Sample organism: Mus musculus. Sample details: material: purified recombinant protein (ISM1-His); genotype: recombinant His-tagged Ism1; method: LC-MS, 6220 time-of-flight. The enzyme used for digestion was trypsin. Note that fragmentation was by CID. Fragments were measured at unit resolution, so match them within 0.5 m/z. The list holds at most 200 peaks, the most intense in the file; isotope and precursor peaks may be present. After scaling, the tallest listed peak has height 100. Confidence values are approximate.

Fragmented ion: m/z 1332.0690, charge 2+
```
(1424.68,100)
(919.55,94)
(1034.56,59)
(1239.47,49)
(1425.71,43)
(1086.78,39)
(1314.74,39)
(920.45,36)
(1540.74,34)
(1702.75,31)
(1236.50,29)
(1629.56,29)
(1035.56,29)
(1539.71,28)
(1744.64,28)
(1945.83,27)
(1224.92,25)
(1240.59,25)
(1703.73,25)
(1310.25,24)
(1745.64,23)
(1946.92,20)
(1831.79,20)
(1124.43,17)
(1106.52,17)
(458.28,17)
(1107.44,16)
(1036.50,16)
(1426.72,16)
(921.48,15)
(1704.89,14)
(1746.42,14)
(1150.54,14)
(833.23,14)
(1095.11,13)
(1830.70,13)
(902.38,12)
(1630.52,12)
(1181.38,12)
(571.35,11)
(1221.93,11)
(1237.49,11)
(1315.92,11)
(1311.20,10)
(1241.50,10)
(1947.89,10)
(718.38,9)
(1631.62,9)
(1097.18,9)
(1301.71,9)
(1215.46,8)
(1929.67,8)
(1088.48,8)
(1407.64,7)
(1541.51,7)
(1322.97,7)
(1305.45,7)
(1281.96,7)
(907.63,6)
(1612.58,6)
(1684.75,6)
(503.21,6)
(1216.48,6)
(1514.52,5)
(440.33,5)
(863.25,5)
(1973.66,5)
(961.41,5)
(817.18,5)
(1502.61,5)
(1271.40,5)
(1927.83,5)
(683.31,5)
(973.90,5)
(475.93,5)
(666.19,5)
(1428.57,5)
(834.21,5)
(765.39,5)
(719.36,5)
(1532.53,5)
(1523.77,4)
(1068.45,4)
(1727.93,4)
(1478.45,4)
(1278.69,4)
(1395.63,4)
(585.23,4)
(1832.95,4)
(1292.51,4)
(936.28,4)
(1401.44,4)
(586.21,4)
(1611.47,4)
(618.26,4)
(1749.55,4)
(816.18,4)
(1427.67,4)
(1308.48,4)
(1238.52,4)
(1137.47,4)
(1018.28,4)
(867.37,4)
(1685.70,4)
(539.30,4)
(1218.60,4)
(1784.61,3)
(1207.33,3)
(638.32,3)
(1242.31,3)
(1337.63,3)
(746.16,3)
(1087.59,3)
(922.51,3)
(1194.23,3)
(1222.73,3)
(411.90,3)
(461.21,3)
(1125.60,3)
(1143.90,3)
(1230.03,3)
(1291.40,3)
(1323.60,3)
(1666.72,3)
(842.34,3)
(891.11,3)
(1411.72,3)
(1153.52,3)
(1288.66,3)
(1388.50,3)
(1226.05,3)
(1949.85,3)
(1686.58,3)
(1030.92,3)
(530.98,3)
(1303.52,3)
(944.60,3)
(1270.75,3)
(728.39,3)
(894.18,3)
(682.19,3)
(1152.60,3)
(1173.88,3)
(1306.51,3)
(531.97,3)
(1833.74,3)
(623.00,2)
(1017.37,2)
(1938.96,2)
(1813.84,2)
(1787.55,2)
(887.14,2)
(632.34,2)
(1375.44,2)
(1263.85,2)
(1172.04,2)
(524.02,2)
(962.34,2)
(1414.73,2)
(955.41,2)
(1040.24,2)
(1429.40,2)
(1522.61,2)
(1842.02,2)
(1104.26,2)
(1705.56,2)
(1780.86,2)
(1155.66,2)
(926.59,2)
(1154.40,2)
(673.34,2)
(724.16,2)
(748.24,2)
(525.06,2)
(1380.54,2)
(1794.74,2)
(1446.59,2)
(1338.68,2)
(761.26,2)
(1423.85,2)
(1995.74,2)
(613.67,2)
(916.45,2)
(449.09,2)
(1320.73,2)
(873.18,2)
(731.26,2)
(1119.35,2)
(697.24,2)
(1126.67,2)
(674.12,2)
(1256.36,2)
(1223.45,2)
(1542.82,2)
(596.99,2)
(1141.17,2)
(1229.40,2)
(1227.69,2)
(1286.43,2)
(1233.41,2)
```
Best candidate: TNSGDQDDKYDSTSDDSNFLSVPR 99%
Formula: C108H163N31O48
Share of listed intensity explained: 55%
Backbone bonds with an ion: 15 of 23
From protein: Isthmin-1 (Ism1, A2ATD1)
Observed mass: 2662.123 Da
Order not shown by the fragments: T1-D5, Q6-D7, S21-R24
Annotated peaks:
y4 458.28
y5 571.35
y6 718.38
y8 919.55
y9 1034.56
y11 1236.50
y12 1337.63
y13 1424.68
y14 1539.71
y15 1702.75
y17 1945.83
y19²⁺ 1095.11
b8 833.23
b9 961.41
b10 1124.43
b11 1239.47
b14 1514.52
b15 1629.56
b16 1744.64
b17 1831.79
y8-NH3 902.38
y11-H2O 1218.60
y13-NH3 1407.64
y15-H2O 1684.75
b6-H2O 585.23
b8-NH3 816.18
b10-H2O 1106.52
b12-H2O 1308.48
b15-NH3 1612.58
y6+i 719.36
b8+i 834.21
y8+i 920.45
b9+i 962.34
y9+i 1035.56
b10+i 1125.60
y11+i 1237.49
b11+i 1240.59
y12+i 1338.68
y13+i 1425.71
y14+i 1540.74
b15+i 1630.52
y15+i 1703.73
b16+i 1745.64
b17+i 1832.95
y17+i 1946.92